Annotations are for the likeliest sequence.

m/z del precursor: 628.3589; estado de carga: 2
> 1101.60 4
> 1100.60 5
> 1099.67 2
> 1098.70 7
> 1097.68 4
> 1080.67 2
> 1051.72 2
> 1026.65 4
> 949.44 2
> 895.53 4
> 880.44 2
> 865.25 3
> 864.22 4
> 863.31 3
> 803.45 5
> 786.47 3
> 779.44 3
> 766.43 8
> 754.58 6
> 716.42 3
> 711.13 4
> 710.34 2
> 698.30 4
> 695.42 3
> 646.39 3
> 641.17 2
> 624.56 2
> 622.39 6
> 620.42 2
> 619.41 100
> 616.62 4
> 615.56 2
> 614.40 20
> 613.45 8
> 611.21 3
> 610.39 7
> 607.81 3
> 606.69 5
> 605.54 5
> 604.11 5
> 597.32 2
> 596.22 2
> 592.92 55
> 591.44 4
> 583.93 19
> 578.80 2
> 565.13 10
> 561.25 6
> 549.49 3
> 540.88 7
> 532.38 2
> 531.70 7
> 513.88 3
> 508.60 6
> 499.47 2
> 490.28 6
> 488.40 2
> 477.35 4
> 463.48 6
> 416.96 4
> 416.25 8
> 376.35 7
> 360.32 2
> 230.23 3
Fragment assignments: {"y1+": 376.35, "y2+": 477.35, "b2+": 490.28, "b3+": 561.25, "b4-H2O+": 614.40, "b4-H2O+ 13C": 615.56, "prec-H2O++": 619.41, "y3+": 624.56, "y4+": 695.42, "y5+": 766.43, "b5+": 779.44, "b6+": 880.44, "y6+": 895.53}
Likeliest peptide: (tmt)-MEAAFTK(tmt)
P(correct): 95%
Chemical formula: C51[13C]8H96N10[15N]2O15S
Calculated mass: 1254.7048 Da
Bond coverage: 6 of 6
Measured neutral mass: 1254.703 Da

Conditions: Derived from Homo sapiens. The peptides come from proteins digested with trypsin. Setup: Orbitrap Fusion Lumos, CID. The fragment scans are low resolution (about ±0.5 m/z).